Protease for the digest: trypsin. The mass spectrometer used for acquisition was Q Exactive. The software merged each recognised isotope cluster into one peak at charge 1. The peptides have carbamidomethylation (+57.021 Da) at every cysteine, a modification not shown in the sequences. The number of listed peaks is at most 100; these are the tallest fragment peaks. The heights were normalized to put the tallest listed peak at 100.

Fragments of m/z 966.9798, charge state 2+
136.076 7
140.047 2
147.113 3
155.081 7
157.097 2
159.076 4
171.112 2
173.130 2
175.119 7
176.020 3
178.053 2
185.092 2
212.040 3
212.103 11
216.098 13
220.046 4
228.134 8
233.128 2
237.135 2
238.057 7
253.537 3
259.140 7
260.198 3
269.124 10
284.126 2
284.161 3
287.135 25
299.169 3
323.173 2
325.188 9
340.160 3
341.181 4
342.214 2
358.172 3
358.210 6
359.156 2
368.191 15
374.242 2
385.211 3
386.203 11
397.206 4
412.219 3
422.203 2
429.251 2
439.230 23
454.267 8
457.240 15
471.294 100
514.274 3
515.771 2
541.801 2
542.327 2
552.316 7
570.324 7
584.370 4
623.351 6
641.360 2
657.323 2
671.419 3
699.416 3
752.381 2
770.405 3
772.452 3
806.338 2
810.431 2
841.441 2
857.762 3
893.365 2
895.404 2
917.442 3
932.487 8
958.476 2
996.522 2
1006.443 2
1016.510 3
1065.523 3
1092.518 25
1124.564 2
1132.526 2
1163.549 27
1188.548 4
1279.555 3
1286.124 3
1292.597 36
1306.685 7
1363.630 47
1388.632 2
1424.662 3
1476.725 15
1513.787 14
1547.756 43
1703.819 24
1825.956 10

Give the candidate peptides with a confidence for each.
SAGAVALAEACCTSLPNLK 0.99

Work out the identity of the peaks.
y1 147.113; b2 159.076; internal-AV 171.112; internal-PN 212.103; b3 216.098; internal-NL 228.134; a4 259.140; y2 260.198; b4-H2O 269.124; b4 287.135; internal-AGAV 299.169; internal-LPN 325.188; a5 358.210; b5-H2O 368.191; y3 374.242; internal-ALAE 385.211; b5 386.203; internal-SLPN 412.219; b6-H2O 439.230; y4-NH3 454.267; b6 457.240; y4 471.294; a7 542.327; b7-H2O 552.316; b7 570.324; y5 584.370; b8-H2O 623.351; b8 641.360; b9 770.405; y7 772.452; b10 841.441; y8 932.487; p-NH3(2+) 958.476; y9 1092.518; y10 1163.549; y11 1292.597; y12 1363.630; y13 1476.725; y14 1547.756

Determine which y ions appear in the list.
y1, y2, y3, y4, y5, y7, y8, y9, y10, y11, y12, y13 and y14.

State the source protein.
Ran GTPase-activating protein 1 (NEMVEDRAFT_v1g218953, A7SXB3), residues 281 to 299.

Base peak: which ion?
m/z: 471.294 | Ion: y4 | Description: the last 4 residues (PNLK), charge 1+